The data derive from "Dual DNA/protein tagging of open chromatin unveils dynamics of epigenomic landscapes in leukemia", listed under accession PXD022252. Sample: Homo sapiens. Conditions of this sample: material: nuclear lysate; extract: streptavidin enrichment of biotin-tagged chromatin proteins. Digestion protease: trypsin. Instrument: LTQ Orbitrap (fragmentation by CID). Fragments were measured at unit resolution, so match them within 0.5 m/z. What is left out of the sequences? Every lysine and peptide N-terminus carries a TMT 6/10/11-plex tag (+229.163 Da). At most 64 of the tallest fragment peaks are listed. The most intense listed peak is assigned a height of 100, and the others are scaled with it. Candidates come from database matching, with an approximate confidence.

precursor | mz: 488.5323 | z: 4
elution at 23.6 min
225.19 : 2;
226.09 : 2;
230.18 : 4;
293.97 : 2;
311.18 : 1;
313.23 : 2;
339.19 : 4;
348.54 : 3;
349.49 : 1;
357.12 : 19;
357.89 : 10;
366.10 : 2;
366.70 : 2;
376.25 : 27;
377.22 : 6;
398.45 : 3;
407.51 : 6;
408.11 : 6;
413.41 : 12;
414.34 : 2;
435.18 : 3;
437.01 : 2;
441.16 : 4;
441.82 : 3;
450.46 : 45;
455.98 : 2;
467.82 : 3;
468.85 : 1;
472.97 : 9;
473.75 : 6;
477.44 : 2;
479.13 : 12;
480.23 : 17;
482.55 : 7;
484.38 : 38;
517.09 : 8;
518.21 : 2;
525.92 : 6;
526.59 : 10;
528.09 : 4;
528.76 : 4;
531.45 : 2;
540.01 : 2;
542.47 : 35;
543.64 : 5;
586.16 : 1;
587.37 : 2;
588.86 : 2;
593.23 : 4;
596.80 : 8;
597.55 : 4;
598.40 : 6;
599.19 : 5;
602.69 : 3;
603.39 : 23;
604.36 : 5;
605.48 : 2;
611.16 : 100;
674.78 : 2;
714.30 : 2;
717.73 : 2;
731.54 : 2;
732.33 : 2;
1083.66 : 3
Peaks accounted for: 376.25 is y1; 603.39 is y3; 540.01 is y7^2; 479.13 is y10^3; 517.09 is b2; 1083.66 is b7; 542.47 is b7^2; 611.16 is b8^2; 450.46 is b9^3; 596.80 is y8-17^2 or y8-18^2; 484.38 is precursor-18^4; 377.22 is y1+i; 518.21 is b2+i; 604.36 is y3+i
Plausible peptides:
  MRPQMPIHQNLK (prob. 98%)
Mods: only the fixed ones | Error: -3.1 ppm | Matched intensity: 60% | Bonds covered: 6 of 11 | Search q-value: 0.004 | From protein: Phosphatidylinositol-3-phosphate phosphatase MTMR1 (MTMR1, Q13613) | Location: 608-619 | Organism: Homo sapiens | Precursor neutral mass: 1950.100 Da